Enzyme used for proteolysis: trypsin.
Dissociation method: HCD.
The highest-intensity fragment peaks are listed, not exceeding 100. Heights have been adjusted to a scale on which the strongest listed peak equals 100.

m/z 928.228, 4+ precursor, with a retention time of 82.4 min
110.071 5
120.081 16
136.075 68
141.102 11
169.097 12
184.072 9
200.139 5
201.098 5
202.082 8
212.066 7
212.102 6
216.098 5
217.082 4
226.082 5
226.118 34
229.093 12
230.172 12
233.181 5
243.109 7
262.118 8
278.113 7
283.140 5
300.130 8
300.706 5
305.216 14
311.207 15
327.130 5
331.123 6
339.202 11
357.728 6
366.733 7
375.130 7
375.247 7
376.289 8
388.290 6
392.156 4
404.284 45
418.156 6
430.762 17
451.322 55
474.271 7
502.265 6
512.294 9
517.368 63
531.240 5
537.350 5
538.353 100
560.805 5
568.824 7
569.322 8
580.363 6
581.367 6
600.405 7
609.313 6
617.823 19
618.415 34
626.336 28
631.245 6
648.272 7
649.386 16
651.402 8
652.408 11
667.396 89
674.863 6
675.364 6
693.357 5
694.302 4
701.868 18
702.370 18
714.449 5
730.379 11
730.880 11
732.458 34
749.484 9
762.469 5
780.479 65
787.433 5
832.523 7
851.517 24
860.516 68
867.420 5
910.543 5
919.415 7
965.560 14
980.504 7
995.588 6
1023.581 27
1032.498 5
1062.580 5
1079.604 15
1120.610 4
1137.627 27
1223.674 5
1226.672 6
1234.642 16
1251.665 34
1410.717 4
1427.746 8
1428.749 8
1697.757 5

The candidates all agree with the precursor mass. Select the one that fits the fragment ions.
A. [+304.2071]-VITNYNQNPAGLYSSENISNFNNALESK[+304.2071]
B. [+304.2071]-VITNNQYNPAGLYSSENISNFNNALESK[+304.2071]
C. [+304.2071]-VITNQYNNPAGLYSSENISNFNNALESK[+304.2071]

C, sequence [+304.2071]-VITNQYNNPAGLYSSENISNFNNALESK[+304.2071].

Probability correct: 0.99
Peak identities:
m/z 120.081: imm F
m/z 136.075: imm Y
m/z 141.102: int(PA-CO)
m/z 169.097: int(PA)
m/z 184.072: int(SN-H2O)
m/z 201.098: int(NN-CO)
m/z 202.082: int(SN)
m/z 212.102: int(NP)
m/z 216.098: int(TN)
m/z 217.082: int(SE)
m/z 226.118: int(PAG)
m/z 229.093: int(NN)
m/z 243.109: int(NQ)
m/z 262.118: int(NF)
m/z 278.113: int(YN)
m/z 283.140: int(NPA)
m/z 300.130: int(NNA)
m/z 305.216: whole tag
m/z 331.123: int(SEN)
m/z 339.202: int(PAGL)
m/z 376.289: a_1
m/z 392.156: int(YNN)
m/z 404.284: b_1
m/z 418.156: int(SSEN)
m/z 451.322: y_1
m/z 502.265: int(PAGLY)
m/z 517.368: b_2
m/z 538.353: y_2
m/z 600.405: b_3-H2O
m/z 618.415: b_3
m/z 649.386: y_3-H2O
m/z 667.396: y_3
m/z 714.449: b_4-H2O
m/z 732.458: b_4
m/z 762.469: y_4-H2O
m/z 780.479: y_4
m/z 832.523: a_5
m/z 851.517: y_5
m/z 860.516: b_5
m/z 965.560: y_6
m/z 995.588: a_6
m/z 1023.581: b_6
m/z 1062.580: y_7-NH3
m/z 1079.604: y_7
m/z 1137.627: b_7
m/z 1223.674: a_8
m/z 1226.672: y_8
m/z 1234.642: b_8-NH3
m/z 1251.665: b_8
m/z 1410.717: y_10-NH3
m/z 1427.746: y_10
m/z 1428.749: y_10 13C